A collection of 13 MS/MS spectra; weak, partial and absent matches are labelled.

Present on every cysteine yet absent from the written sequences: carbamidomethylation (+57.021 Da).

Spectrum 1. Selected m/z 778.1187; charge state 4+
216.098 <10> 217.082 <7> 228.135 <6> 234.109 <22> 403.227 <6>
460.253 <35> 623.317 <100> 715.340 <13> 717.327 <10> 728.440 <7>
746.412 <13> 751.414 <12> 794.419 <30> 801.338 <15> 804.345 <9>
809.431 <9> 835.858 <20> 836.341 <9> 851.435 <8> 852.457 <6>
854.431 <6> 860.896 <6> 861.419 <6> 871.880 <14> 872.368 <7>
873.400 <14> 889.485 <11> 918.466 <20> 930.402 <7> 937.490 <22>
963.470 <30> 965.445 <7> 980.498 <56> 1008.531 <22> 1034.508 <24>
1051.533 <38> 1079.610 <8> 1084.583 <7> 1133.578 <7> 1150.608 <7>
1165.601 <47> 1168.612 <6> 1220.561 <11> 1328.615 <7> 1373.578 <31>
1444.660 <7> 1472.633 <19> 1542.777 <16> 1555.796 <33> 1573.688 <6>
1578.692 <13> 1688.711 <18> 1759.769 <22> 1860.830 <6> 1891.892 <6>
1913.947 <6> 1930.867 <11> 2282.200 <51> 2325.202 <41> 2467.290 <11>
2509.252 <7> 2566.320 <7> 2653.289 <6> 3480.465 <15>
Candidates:
1. VTPNMSTWRPCDQVESAVAWK(carb)YGVER	0.40
Assigned peaks: y3 (403.23), y4 (460.25), y5 (623.32), y6 (794.42), y7-NH3 (963.47), y7 (980.50), y8-NH3 (1034.51), y8 (1051.53), y9-NH3 (1133.58), y9 (1150.61), b13 (1573.69)

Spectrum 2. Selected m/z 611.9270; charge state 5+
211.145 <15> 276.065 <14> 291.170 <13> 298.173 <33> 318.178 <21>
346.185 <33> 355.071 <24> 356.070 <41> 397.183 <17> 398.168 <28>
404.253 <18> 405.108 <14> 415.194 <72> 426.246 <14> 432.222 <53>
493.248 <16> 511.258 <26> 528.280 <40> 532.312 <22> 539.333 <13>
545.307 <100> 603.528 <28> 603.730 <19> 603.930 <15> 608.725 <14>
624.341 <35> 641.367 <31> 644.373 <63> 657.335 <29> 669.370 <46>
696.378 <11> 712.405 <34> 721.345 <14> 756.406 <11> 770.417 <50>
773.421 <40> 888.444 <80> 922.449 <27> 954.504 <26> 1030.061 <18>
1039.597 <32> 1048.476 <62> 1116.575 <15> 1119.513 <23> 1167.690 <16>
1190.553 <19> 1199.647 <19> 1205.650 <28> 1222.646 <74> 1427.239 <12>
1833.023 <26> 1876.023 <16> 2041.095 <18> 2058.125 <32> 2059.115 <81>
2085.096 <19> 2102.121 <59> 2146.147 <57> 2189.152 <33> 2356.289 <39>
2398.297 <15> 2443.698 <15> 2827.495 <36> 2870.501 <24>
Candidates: not identified

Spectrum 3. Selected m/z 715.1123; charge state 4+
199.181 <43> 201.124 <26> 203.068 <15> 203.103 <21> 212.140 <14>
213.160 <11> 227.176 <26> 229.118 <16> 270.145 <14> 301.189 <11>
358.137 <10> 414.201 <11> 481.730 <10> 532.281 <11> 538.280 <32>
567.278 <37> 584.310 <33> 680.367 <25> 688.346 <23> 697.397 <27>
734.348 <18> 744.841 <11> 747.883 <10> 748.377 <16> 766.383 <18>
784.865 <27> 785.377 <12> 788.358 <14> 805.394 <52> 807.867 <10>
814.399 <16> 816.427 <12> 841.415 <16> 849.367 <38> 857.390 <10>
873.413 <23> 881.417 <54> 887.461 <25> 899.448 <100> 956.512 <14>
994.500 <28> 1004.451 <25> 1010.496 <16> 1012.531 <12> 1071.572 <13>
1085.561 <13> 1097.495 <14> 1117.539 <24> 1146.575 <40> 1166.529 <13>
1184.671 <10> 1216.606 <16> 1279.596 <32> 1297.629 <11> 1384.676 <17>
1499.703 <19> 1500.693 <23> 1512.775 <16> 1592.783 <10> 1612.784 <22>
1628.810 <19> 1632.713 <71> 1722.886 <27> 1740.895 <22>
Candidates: none found

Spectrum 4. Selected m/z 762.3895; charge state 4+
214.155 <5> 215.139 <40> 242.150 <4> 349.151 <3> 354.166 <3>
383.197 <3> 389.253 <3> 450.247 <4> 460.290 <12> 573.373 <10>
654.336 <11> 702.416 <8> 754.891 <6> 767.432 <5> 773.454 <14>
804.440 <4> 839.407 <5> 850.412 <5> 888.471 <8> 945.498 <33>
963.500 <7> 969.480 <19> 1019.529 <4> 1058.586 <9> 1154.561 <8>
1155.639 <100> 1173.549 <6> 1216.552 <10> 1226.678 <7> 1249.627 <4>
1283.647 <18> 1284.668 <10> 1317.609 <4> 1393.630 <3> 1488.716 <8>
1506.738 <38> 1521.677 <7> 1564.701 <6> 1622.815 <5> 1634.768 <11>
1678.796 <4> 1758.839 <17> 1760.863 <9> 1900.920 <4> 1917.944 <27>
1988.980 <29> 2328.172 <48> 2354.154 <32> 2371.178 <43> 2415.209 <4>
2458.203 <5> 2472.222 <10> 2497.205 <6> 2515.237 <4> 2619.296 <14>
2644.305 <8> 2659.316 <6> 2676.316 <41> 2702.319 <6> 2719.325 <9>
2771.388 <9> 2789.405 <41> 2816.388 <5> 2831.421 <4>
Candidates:
1. TIIGFGSPNK(carb)AGTHDSHGAPLGDAEIALTR	0.85
Chemical formula: C131H208N40O44; Intensity explained: 46%; Cleavages seen: 17 of 29; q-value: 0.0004
Assigned peaks: b2 (215.14), int GFGS (349.15), y3 (389.25), y4 (460.29), y5 (573.37), y6 (702.42), y7 (773.45), y9 (945.50), y10 (1058.59), y11 (1155.64), y12 (1226.68), y16 (1622.82), y19-NH3 (1900.92), y19 (1917.94), y23-NH3 (2354.15), y23 (2371.18), y24 (2458.20), y25-H2O (2497.21), y25 (2515.24), y26-H2O (2644.31), y27-NH3 (2702.32), y27 (2719.33), b28 (2771.39)

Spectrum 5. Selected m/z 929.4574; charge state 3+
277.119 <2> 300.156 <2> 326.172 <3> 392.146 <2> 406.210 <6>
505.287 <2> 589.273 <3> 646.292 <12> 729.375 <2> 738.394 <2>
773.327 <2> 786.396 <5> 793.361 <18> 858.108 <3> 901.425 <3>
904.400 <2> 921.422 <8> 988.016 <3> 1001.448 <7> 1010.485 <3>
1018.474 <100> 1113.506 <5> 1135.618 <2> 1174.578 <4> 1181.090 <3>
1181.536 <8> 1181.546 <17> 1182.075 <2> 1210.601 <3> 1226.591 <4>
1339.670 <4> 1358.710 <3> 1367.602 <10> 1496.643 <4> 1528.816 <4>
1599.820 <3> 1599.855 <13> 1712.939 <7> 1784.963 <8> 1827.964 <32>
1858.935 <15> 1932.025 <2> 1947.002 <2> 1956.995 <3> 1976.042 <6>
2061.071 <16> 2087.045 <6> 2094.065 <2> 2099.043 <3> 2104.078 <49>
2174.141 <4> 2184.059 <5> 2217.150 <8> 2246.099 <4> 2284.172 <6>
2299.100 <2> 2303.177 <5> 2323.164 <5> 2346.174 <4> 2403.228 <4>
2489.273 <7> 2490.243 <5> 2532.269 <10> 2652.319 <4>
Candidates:
1. VNPIDFENSEGNLGLAN(deam)AVLQHM(ox)ASK as its M+1 isotope	0.30
2. VNPIDFENSEGNLGLANAVLQ(deam)HM(ox)ASK as its M+1 isotope	0.10
3. VNPIDFENSEGN(deam)LGLANAVLQHM(ox)ASK as its M+1 isotope	0.05
4. VNPIDFEN(deam)SEGNLGLANAVLQHM(ox)ASK as its M+1 isotope	0.05
Assigned peaks (top candidate): y5 (589.27), y22^2 (1181.55), y13-NH3 (1339.67)

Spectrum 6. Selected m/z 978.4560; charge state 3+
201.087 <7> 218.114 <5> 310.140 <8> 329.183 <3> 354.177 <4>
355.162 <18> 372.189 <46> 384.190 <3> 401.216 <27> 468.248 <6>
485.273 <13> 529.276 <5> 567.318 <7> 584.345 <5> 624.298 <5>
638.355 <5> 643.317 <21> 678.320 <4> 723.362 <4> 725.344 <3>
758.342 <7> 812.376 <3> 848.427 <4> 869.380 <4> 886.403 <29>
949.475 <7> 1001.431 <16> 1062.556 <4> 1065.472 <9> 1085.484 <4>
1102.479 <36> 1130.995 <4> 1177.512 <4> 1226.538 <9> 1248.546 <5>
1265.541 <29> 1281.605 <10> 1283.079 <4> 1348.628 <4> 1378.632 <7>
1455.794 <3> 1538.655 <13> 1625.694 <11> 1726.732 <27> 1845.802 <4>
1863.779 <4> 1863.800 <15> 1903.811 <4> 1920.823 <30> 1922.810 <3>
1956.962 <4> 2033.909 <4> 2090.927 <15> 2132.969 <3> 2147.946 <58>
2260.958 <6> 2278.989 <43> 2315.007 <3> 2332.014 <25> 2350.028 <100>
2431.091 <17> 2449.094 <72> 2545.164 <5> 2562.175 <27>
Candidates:
1. AEK(carb)LVAMGGIGHTSCLYTDQDNQPER	0.90
Chemical formula: C121H193N37O44S2; Intensity explained: 87%; Cleavages seen: 22 of 25; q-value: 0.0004
Assigned peaks: b2 (201.09), b3-H2O (354.18), b3-NH3 (355.16), b3 (372.19), y3-NH3 (384.19), y3 (401.22), b4-NH3 (468.25), b4 (485.27), y4 (529.28), b5-NH3 (567.32), b5 (584.35), b6-NH3 (638.36), y5 (643.32), y6 (758.34), y7-NH3 (869.38), y7 (886.40), y8 (1001.43), y19-H2O^2 (1065.47), y9 (1102.48), y20-H2O^2 (1131.00), y10 (1265.54), y11 (1378.63), y12 (1538.66), y13 (1625.69), y14 (1726.73), y15-H2O (1845.80), y15 (1863.80), y16 (1920.82), y17 (2033.91), y18 (2090.93), y19 (2147.95), y20-H2O (2260.96), y20 (2278.99), y21-H2O (2332.01), y21 (2350.03), y22-H2O (2431.09), y22 (2449.09), y23-NH3 (2545.16), y23 (2562.18)

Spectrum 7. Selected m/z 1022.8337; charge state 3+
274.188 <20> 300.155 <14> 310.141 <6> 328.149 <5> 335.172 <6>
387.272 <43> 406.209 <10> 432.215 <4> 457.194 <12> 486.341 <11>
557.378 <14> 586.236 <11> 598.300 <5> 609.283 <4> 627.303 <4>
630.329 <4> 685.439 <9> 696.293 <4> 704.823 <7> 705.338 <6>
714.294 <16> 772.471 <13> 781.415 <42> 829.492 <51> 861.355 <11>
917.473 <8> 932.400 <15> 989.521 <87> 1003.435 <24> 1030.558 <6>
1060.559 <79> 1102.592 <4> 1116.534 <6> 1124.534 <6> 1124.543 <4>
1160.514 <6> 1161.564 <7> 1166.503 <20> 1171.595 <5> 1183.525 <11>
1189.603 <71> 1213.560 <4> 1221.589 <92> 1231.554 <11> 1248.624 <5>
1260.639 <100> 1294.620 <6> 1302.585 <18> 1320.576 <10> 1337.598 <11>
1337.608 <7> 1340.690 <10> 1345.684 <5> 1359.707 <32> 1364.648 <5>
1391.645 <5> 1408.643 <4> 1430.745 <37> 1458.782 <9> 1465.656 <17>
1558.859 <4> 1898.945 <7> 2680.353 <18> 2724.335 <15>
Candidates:
1. DALPTEEEQFAAYK(carb)AVAEACGSQAVIVR	0.90
Chemical formula: C132H208N36O46S; Intensity explained: 63%; Cleavages seen: 19 of 27; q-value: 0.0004
Assigned peaks: y2 (274.19), b3 (300.16), int PTE-H2O (310.14), int PTE (328.15), int YK(carb) (335.17), y3 (387.27), int AYK(carb) (406.21), int PTEE (457.19), y4 (486.34), y5 (557.38), int PTEEE (586.24), b6-H2O (609.28), b6 (627.30), y6 (685.44), int PTEEEQ (714.29), y7 (772.47), y8 (829.49), y9 (989.52), y10 (1060.56), b10 (1160.51), y11-H2O (1171.60), y11 (1189.60), b11 (1231.55), y12 (1260.64), b12 (1302.59), y13 (1359.71), y14 (1430.75), b13 (1465.66)

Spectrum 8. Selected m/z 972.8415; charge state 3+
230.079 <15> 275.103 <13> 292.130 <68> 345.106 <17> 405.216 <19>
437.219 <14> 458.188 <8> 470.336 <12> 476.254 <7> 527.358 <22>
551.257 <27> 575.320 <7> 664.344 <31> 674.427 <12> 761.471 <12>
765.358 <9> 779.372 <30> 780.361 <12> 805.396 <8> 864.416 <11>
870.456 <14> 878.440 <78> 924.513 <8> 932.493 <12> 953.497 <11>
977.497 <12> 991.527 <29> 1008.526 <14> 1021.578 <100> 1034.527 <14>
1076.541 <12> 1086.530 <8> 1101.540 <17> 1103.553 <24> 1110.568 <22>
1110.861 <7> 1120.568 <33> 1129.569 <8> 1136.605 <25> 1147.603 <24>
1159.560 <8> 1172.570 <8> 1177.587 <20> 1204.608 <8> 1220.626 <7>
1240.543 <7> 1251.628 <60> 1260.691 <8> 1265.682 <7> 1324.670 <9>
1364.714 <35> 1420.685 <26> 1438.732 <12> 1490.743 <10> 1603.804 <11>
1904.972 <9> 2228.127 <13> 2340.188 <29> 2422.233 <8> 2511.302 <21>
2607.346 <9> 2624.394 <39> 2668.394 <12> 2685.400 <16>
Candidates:
1. YQLAVIWHGQQNLIDDPYSFGPLLK as its M+1 isotope	0.50
2. YQLAVLWHGQQNLIDDPYSFGPLLK as its M+1 isotope	0.50
Assigned peaks (top candidate): b2-NH3 (275.10), b2 (292.13), b3 (405.22), y4 (470.34), b4 (476.25), y5 (527.36), b5 (575.32), y6 (674.43), y8 (924.51), y9 (1021.58), y10 (1136.61), y21^2 (1220.63), y11 (1251.63), b11 (1324.67), y12 (1364.71), b12 (1438.73), y17 (1904.97), y19 (2228.13), y21-H2O (2422.23), y22 (2511.30), y23-NH3 (2607.35), y23 (2624.39)

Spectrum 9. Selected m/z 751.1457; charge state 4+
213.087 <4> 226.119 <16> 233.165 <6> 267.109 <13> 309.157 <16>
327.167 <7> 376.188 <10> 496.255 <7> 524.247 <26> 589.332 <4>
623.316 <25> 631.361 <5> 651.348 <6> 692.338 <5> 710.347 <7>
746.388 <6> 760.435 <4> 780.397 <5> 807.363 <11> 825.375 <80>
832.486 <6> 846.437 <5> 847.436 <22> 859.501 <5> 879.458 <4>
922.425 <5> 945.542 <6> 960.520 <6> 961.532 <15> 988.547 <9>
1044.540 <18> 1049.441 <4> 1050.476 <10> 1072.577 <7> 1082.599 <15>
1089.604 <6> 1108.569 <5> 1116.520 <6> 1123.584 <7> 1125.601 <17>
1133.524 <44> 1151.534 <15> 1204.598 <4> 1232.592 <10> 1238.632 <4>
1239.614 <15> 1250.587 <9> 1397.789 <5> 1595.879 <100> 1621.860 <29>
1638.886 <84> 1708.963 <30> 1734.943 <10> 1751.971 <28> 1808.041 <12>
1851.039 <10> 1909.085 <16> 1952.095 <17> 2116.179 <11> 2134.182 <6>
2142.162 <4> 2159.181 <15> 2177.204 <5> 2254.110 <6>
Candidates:
1. HESGIVSDPQTVLPTTTLHEVK(carb)ALTER	0.90
Chemical formula: C129H213N37O45; Intensity explained: 58%; Cleavages seen: 15 of 26; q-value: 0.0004
Assigned peaks: int DP (213.09), int PQ (226.12), b2 (267.11), int PQT-H2O (309.16), int PQT (327.17), a5 (496.26), b5 (524.25), y5 (589.33), b6 (623.32), int PTTTLH (651.35), b7-H2O (692.34), b7 (710.35), y6 (760.44), b8-H2O (807.36), b8 (825.38), y7 (859.50), b9 (922.43), y8 (988.55), y9-NH3 (1108.57), y9 (1125.60), b11-H2O (1133.52), b11 (1151.53), b12-H2O (1232.59), y14-NH3 (1621.86), y14 (1638.89), y15-NH3 (1734.94), y15 (1751.97), y16 (1851.04), y17 (1952.10), y19-H2O (2159.18), y19 (2177.20)

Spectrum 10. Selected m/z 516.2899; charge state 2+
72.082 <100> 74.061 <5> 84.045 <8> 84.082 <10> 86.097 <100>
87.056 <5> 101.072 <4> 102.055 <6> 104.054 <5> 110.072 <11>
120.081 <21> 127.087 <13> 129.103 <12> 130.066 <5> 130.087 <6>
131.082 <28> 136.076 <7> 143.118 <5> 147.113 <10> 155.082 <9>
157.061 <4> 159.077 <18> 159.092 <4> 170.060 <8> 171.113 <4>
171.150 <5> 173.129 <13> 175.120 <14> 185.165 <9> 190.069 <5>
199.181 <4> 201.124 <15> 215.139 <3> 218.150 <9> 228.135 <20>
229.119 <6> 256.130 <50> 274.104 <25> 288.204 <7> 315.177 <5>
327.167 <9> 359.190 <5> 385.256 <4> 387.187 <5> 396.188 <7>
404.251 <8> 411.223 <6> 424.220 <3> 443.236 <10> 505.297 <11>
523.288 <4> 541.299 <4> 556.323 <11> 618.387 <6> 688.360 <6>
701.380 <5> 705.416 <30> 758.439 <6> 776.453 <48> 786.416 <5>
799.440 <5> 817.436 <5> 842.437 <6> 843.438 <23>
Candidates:
1. (fo)-GAVASLTSVAK	0.85
Chemical formula: C44H78N12O16; Intensity explained: 64%; Cleavages seen: 8 of 10; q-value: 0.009
Assigned peaks: imm(V) (72.08), imm(T) (74.06), imm(K-NH3) (84.08), imm(L/I) (86.10), y1-H2O (129.10), y1-NH3 (130.09), int AS-CO (131.08), int AV-CO (143.12), y1 (147.11), b2 (157.06), int AS (159.08), int AV (171.11), y2-NH3 (201.12), int LT (215.14), y2 (218.15), a3 (228.14), b3 (256.13), b4 (327.17), int TSVA (359.19), b5-H2O (396.19), y4 (404.25), y5 (505.30), y6 (618.39), y7 (705.42), y8-H2O (758.44), y8 (776.45)

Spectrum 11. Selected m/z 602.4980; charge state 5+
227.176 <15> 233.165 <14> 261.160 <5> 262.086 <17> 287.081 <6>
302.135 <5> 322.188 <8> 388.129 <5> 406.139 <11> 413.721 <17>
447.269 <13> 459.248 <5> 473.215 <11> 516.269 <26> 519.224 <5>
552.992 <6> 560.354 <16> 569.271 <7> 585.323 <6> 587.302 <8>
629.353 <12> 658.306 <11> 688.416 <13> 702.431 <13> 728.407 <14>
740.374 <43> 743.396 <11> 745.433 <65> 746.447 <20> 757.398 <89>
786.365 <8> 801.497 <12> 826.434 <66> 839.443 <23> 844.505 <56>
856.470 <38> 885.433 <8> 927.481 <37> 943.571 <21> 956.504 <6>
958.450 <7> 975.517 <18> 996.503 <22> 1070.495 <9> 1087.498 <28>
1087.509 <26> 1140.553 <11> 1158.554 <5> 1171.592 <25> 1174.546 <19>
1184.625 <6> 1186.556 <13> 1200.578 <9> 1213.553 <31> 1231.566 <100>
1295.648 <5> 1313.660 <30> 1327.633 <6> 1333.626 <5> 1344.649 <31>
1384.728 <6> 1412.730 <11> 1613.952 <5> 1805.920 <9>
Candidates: no confident match

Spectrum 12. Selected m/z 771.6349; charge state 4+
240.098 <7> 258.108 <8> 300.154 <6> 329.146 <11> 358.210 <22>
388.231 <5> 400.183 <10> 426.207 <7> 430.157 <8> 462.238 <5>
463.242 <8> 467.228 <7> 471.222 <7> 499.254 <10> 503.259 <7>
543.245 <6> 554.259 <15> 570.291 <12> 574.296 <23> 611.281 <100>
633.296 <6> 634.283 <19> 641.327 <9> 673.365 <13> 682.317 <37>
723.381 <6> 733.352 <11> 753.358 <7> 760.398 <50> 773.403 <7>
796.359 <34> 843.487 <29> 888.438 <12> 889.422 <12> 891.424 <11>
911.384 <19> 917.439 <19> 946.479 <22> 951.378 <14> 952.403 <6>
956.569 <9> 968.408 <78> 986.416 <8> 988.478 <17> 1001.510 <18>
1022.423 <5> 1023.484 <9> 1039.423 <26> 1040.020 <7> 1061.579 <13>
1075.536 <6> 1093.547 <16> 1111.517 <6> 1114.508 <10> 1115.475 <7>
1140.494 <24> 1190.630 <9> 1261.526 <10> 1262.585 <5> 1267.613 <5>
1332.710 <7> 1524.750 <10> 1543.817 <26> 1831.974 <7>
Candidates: no reliable match

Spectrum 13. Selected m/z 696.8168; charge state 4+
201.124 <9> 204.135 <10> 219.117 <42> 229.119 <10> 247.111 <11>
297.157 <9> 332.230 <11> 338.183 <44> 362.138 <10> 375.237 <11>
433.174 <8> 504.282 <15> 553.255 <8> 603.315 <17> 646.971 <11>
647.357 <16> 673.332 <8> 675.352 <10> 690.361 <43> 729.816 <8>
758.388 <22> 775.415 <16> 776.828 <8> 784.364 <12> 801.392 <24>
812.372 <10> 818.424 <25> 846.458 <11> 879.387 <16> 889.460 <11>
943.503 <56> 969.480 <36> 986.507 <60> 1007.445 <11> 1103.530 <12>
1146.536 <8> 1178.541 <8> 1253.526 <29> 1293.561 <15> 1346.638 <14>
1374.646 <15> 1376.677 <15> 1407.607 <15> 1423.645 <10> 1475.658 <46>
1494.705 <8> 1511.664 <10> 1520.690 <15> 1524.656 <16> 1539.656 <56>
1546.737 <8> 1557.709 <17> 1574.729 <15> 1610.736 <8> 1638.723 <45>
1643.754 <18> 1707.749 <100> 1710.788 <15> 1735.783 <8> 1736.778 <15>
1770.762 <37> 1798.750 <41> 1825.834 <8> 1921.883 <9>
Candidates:
1. M(ox)VDALQFHEEHGEVCPAQWEK(carb)GK	0.90
Chemical formula: C120H178N34O39S2; Intensity explained: 48%; Cleavages seen: 13 of 22; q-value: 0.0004
Assigned peaks: y2 (204.14), a2 (219.12), b2 (247.11), y7^3 (297.16), b3 (362.14), y3 (375.24), b4 (433.17), y4 (504.28), y5-NH3 (673.33), y5 (690.36), y6-NH3 (801.39), y6 (818.42), y7 (889.46), y8-NH3 (969.48), y8 (986.51), y9 (1146.54), y11 (1374.65), b13-CH4SO (1475.66), a13 (1511.66), b13 (1539.66), b14-CH4SO (1574.73), a14 (1610.74), b14 (1638.72), a15 (1770.76), b15 (1798.75)

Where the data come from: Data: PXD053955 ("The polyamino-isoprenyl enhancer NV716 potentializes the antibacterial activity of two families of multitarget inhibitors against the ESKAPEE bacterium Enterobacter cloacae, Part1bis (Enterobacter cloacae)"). The sample derives from Enterobacter cloacae. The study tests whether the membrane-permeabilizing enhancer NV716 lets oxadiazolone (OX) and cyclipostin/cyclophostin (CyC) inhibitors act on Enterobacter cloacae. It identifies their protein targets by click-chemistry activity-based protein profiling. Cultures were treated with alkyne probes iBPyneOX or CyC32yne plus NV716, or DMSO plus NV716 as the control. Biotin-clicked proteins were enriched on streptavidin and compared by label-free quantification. Proteolytic enzyme: trypsin. Mass spectrometer: Q Exactive Plus. Fragment m/z values are singly charged equivalents where a charge could be assigned, and as recorded otherwise.